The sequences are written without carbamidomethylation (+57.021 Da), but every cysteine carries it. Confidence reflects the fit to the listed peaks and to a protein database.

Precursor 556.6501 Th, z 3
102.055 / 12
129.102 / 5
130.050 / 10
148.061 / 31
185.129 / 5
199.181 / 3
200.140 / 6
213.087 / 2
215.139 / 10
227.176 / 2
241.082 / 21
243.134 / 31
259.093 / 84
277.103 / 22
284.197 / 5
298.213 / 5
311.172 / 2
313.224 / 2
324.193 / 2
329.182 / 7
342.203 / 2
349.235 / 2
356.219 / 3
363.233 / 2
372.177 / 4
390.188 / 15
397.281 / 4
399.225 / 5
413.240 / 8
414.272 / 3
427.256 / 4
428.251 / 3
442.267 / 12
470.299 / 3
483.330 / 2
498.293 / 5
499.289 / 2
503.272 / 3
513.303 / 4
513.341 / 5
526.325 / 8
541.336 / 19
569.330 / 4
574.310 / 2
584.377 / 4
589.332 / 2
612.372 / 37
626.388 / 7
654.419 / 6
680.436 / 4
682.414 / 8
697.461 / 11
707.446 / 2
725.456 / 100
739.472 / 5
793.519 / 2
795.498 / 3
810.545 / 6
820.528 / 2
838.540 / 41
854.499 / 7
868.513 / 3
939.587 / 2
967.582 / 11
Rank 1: no confident match
Precursor neutral mass: 1666.928 Da

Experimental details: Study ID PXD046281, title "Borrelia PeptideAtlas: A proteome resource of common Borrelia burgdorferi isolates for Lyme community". The sample comes from Borreliella burgdorferi. Conditions of this sample: run type: fraction series; strain: B31-5A4; extract: total proteome, high pH reversed-phase fractionation; fraction: fraction 9.